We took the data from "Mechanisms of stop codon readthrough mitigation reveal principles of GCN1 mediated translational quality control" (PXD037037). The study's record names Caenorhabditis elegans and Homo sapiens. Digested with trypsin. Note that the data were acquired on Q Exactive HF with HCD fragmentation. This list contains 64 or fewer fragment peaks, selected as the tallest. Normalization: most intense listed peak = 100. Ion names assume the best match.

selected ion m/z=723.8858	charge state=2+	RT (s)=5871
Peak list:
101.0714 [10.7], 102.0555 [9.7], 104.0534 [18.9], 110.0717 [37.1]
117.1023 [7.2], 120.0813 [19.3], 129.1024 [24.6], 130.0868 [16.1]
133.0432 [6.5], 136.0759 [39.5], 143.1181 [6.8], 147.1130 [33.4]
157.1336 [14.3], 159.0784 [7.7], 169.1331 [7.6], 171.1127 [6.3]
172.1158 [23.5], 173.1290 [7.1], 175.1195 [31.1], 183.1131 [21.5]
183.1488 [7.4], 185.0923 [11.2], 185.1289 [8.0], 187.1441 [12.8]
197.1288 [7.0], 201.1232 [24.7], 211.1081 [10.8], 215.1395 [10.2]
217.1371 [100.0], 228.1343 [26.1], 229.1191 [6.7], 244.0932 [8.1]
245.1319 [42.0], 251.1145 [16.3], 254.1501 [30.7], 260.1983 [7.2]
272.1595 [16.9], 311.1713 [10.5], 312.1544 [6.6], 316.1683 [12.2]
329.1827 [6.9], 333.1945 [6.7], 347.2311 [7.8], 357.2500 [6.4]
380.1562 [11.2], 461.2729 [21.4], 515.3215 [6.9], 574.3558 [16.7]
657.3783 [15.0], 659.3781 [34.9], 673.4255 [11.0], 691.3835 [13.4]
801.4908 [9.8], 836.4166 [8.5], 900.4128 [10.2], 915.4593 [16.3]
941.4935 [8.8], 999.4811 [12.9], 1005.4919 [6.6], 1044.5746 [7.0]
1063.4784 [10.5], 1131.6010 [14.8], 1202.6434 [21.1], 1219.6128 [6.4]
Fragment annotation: 147.11: y1 +K; 260.20: y2 +L; 347.23: y3 +S; 461.27: y4 +N; 574.36: y5 +I; 673.43: y6 +V; 801.49: y7 +Q; 1044.57: y9 +NE; 1131.60: y10 +S; 1202.64: y11 +A; 245.13: b2 +ML; 316.17: b3 +A; 129.10: y1-H2O; 130.09: y1-NH3; 217.14: a2; 254.15: internal LAS-H2O; 272.16: internal LAS; 101.07: Q immonium; 102.06: E immonium; 104.05: M immonium
Leading candidate: MLASNEQVINSLK (prob. 99%)
Mods: none; Theoretical neutral mass: 1445.7548 Da; Precursor error: +1.5 ppm; Bonds covered: 10 of 12; From protein: Isoform a of Allophagy receptor allo-1 (allo-1, Q9U389-2); Protein positions: 362-374; Protein's organism: Caenorhabditis elegans; Neutral mass: 1445.757 Da; Stretches of unproven order: M1-L2, N5-E6